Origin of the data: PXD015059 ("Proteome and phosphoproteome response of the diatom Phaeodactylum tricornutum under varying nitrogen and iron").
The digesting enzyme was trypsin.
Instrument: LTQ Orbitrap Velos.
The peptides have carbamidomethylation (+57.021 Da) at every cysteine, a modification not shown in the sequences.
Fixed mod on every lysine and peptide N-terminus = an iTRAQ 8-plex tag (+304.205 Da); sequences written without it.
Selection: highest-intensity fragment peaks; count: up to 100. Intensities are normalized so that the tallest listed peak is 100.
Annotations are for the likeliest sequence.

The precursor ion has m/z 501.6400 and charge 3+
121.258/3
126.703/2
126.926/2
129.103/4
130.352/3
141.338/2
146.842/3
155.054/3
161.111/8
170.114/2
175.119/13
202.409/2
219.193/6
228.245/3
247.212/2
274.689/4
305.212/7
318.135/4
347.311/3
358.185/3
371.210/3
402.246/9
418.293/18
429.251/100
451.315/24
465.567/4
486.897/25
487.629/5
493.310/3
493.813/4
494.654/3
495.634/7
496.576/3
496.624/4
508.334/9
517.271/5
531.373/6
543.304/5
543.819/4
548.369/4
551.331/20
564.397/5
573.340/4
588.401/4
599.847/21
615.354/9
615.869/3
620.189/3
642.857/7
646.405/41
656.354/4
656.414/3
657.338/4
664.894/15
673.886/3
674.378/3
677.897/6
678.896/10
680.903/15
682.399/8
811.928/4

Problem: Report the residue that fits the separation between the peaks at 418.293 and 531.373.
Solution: It works out to 113.080, which fits leucine or isoleucine (L/I) (residue mass 113.084).

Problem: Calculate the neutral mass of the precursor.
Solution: 1501.898 Da, where the mass equals 3 times (m/z − 1.00728).

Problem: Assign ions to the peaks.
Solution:
| m/z | ion |
|---|---|
| 175.119 | y1 |
| 305.212 | tag ion |
| 402.246 | y3 |
| 418.293 | b1 |
| 429.251 | y7 2+ |
| 493.813 | b6 2+ |
| 495.634 | precursor-H2O 3+ |
| 517.271 | y4 |
| 531.373 | b2 |
| 543.304 | y9 2+ |
| 551.331 | b7 2+ |
| 615.354 | b8 2+ |
| 646.405 | b3 |
| 656.354 | y5-NH3 |
| 664.894 | b9 2+ |

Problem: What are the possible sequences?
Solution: IIDALRDQVR - probable, 95%

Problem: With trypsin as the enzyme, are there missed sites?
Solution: 1 missed: after R6.